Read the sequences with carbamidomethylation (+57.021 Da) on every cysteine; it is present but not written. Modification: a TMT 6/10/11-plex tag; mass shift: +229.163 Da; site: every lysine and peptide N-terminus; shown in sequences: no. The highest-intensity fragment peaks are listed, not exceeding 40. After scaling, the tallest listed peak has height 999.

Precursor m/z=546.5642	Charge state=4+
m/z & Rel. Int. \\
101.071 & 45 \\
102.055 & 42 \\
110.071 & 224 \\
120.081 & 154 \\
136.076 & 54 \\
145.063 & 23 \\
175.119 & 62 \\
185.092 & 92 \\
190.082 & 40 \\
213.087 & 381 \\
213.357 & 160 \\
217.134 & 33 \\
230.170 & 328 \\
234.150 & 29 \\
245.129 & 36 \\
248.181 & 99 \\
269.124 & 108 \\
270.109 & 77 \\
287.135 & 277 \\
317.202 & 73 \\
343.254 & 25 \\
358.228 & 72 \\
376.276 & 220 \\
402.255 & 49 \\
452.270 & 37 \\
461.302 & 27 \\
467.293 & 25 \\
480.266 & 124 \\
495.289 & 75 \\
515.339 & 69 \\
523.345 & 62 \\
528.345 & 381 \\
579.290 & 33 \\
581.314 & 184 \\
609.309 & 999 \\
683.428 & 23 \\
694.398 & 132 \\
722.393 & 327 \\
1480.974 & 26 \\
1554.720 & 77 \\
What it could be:
1) QHLEPFVGVLSSHFK (prob. 0.90)
Modifications: only the fixed ones | Precursor mass error: -1.3 ppm | Matched intensity: 24% | Backbone bonds with an ion: 4 of 14 | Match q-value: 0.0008 | Protein match: Ubiquitin carboxyl-terminal hydrolase 47 (USP47, Q96K76) | Position in protein: 1067-1081 | Organism: Homo sapiens | Neutral mass: 2182.228 Da | Stretches of unproven order: L3-H13
Marked peaks: Imm-Q = 101.071; Imm-E = 102.055; Imm-H = 110.071; Imm-F = 120.081; intact tag = 230.170; b1 = 358.228; y1 = 376.276; a2 = 467.293; b2 = 495.289; y2 = 523.345

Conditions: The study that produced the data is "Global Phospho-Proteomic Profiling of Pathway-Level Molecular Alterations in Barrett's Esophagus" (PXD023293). In terms of species, the sample is from Homo sapiens. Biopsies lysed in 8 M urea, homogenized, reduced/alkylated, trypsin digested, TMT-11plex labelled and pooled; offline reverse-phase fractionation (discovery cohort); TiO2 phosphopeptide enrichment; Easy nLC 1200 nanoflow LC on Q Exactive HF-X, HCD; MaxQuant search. Recorded for this sample: material: esophageal biopsy; multiplexed: Barrett's esophagus, paired adjacent normal and non-Barrett's control biopsies. The peptides result from digestion with trypsin. Instrument = Q Exactive HF-X. Processing: isotope clusters collapsed and converted to charge 1; other peaks left as measured.